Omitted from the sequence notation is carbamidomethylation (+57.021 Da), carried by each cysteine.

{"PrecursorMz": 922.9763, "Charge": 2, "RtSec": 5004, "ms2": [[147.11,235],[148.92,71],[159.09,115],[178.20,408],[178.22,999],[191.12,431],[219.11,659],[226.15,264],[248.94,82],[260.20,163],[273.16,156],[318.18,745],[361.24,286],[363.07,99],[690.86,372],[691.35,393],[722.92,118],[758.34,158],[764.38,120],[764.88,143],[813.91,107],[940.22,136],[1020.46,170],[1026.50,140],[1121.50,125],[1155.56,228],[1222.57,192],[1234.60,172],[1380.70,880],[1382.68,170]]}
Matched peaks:
147.11 y1
191.12 a2
219.11 b2
226.15 int PK
260.20 y2
318.18 b3
361.24 y3
690.86 y12++
691.35 y12++ 13C
764.38 y13++
764.88 y13++ 13C
813.91 y14++
1026.50 y9
1155.56 y10
1222.57 b11
1380.70 y12
Shortlist:
1. AFVFPKESDNSYVTLK (almost certain, 99%)
PTMs: none; Monoisotopic mass: 1843.9356 Da; Precursor mass error: +1.3 ppm; Bonds covered: 9 of 15; Protein match: Pentraxin family member (CRP, F7DHQ1); Organism: Macaca mulatta; Residues whose order the peaks leave open: A1-F2, P5-K6, S8-S11, Y12-V13

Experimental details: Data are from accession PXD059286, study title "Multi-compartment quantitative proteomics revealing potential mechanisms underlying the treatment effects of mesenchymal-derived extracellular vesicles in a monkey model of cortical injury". The specimen is from Macaca mulatta. Recorded for this sample: material: depleted plasma; health: cortical injury of primary motor cortex; time: 14 days after injury (before second infusion). Digestion: trypsin. These are HCD spectra acquired on Orbitrap Fusion Lumos.